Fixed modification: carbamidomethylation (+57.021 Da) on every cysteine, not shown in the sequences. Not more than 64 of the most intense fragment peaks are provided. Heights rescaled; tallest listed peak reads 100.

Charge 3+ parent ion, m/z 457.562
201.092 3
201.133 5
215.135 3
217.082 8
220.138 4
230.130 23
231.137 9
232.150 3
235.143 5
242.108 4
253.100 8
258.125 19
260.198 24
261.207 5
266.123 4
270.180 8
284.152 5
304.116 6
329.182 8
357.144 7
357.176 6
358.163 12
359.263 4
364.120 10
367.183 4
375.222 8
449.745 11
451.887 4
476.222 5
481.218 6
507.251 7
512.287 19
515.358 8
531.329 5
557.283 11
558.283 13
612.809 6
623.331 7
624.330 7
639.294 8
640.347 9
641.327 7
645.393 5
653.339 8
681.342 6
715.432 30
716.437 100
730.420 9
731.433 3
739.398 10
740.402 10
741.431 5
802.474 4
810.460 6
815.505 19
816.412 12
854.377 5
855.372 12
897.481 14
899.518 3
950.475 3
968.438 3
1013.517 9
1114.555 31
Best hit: AWTDSAVQHDIK (prob. 0.99)
Cleavages seen: 8 of 11
Explained peaks: a2 = 230.13, b2 = 258.13, y2 = 260.20, TDS internal = 304.12, y3 = 375.22, parent-NH3^3 = 451.89, y4 = 512.29, y10^2 = 557.28, y5 = 640.35, y11-H2O^2 = 641.33, y6 = 739.40, y7 = 810.46, y8 = 897.48

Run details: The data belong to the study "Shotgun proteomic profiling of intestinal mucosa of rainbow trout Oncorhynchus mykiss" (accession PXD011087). Taxon: Oncorhynchus mykiss. Recorded for this sample: material: posterior intestinal mucosa; treatment: Yersinia ruckeri biotype 2 (A7959-11) bath exposure; time: 3 days post exposure; extract: FASP tryptic digest. The peptides come from proteins digested with trypsin. Measurements were performed with TripleTOF 5600 as the instrument.